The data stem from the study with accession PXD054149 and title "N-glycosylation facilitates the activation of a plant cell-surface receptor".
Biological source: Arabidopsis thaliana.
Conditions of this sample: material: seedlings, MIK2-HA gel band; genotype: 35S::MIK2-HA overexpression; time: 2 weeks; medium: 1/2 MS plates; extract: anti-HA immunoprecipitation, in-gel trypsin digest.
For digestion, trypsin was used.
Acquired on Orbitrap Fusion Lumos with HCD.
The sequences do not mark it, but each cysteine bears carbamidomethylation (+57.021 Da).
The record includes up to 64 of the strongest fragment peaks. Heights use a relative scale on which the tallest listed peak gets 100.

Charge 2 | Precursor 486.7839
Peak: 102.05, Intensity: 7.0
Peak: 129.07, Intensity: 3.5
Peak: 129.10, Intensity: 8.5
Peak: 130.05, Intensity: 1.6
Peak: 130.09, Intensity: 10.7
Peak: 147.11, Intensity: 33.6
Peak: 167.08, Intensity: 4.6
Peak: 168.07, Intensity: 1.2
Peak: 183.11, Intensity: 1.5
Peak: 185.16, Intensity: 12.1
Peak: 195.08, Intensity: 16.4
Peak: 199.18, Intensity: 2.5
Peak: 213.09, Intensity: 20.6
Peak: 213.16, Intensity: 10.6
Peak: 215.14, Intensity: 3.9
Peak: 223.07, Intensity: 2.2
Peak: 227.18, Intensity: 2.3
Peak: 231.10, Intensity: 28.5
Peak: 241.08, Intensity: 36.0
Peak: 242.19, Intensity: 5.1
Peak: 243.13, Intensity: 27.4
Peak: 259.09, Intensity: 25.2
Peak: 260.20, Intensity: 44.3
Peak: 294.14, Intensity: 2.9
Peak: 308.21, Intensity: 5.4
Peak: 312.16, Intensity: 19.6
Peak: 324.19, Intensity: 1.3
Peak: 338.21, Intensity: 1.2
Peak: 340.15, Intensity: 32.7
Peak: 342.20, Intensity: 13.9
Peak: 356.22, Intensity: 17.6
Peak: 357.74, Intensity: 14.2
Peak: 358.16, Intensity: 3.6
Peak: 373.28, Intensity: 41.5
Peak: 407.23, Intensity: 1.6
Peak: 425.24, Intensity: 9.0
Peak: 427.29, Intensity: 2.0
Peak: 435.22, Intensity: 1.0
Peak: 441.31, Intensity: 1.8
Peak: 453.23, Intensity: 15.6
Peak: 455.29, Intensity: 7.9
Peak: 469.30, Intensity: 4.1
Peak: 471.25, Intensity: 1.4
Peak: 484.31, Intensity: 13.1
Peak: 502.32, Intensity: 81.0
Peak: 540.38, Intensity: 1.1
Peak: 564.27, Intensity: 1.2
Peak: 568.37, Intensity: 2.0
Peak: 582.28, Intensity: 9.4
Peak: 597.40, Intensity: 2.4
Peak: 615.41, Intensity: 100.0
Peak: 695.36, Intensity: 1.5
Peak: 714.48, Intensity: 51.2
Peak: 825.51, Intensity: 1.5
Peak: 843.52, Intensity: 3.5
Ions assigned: 147.11 y1 +K | 260.20 y2 +L | 373.28 y3 +I | 502.32 y4 +E | 615.41 y5 +L | 308.21 y5^2+ | 714.48 y6 +V | 357.74 y6^2+ | 843.52 y7 +E | 259.09 b2 +EE | 358.16 b3 +V | 471.25 b4 +L | 129.10 y1-18 | 130.09 y1-17 | 242.19 y2-18 | 484.31 y4-18 | 597.40 y5-18 | 825.51 y7-18 | 241.08 b2-18 | 340.15 b3-18 | 453.23 b4-18 | 582.28 b5-18 | 695.36 b6-18 | 102.05 a1 | 231.10 a2 | 185.16 internal VL-28 | 199.18 internal IL-28 | 213.16 internal VL | 215.14 internal LE-28 | 227.18 internal IL | 243.13 internal LE | 324.19 internal EVL-18 | 338.21 internal LEI-18 | 342.20 internal EVL | 356.22 internal LEI | 455.29 internal VLEI | 469.30 internal LEIL
Best candidate: EEVLEILK
Confidence in the match: 99%
Competing matches: none in contention
Modifications: none; Calculated mass: 971.5539 Da; Mass error: -0.7 ppm; Order taken from the database: none